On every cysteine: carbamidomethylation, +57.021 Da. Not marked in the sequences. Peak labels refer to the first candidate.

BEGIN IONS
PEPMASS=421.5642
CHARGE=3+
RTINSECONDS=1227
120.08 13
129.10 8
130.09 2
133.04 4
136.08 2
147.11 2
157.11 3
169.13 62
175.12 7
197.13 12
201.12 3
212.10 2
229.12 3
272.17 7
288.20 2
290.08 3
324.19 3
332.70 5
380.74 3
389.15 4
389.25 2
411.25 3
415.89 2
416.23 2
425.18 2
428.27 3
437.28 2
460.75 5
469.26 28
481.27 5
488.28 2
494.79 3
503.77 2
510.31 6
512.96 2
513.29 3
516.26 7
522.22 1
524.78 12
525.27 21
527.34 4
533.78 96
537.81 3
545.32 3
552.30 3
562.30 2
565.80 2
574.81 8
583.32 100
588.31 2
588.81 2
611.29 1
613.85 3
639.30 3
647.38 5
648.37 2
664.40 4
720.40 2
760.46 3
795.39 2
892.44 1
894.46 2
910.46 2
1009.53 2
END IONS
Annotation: 133.04 (imm(C(cam))); 157.11 (y1-H2O); 169.13 (a2); 175.12 (y1); 197.13 (b2); 201.12 (int VE-CO); 229.12 (int VE); 272.17 (y2); 290.08 (int EC); 324.19 (y5-NH3^2+); 332.70 (y5^2+); 389.15 (int VEC); 389.25 (y6^2+); 411.25 (y3-NH3); 415.89 (prec-NH3^3+); 416.23 (prec-NH3^3+ M+1); 428.27 (y3); 460.75 (y7-NH3^2+); 469.26 (y7^2+); 510.31 (y4-NH3); 524.78 (y8-H2O^2+); 525.27 (y8-NH3^2+); 527.34 (y4); 533.78 (y8^2+); 574.81 (y9-NH3^2+); 583.32 (y9^2+); 647.38 (y5-NH3); 664.40 (y5); 760.46 (y6-NH3)
Putative peptide: PVECLHVRPR
Conf.: 99%
Molecular formula: C54H91N19O14S; Calculated mass: 1261.6714 Da; Explained intensity: 81%; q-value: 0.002; Protein match: Alpha-2-macroglobulin (LOC127362165, A0A8P4G730); Species: Dicentrarchus labrax; Measured neutral mass: 1261.671 Da; Cleavage: one end was not made by the enzyme

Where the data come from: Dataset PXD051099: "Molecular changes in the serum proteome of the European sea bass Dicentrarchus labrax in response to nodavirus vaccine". The sample was obtained from Dicentrarchus labrax. The sample: material: blood serum. Proteins were subjected to digestion with trypsin. Spectra were acquired on Orbitrap Exploris 480.